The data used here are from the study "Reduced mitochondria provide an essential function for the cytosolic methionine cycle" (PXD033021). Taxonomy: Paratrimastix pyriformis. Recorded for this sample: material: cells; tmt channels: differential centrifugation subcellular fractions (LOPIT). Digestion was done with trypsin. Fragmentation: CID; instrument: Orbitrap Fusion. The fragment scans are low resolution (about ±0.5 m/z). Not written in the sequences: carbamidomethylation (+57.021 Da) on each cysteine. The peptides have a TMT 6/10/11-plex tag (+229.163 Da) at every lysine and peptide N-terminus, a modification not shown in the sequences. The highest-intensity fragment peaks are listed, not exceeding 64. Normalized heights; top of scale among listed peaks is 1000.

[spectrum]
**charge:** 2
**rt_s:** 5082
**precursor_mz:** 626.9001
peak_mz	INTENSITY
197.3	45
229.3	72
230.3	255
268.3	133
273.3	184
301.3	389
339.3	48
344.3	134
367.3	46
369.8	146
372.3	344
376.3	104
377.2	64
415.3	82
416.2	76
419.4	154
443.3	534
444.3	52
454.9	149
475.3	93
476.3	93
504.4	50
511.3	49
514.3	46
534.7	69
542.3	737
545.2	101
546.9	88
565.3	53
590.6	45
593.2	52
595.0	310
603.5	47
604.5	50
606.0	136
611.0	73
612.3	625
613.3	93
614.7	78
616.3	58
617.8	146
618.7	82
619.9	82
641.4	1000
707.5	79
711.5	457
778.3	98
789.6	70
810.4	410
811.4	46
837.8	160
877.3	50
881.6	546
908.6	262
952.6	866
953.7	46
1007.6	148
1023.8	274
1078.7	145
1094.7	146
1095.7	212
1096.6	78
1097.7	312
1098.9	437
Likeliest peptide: AAAVVPVAVAR (prob. 0.99)
Mods: only the fixed ones
Calculated mass: 1251.7866 Da
Matched intensity: 60%
Bonds covered: 9 of 10
Protein's organism: Paratrimastix pyriformis
Precursor neutral mass: 1251.786 Da
Peptide ends: one end was not made by the enzyme
Order not shown by the fragments: P6-V7
Fragment ions: b5 = 641.4 | y10 = 952.6 | b4 = 542.3 | y6 = 612.3 | y9 = 881.6 | b3 = 443.3 | y7 = 711.5 | y8 = 810.4 | b1 = 301.3 | b2 = 372.3 | b8 = 908.6 | a1 = 273.3 | b9 = 1007.6 | precursor-H2O^2+ = 617.8 | b10 = 1078.7 | a2 = 344.3 | y6 isotope = 613.3 | a3 = 415.3 | y4 = 416.2 | b3 isotope = 444.3 | y8 isotope = 811.4 | y10 isotope = 953.7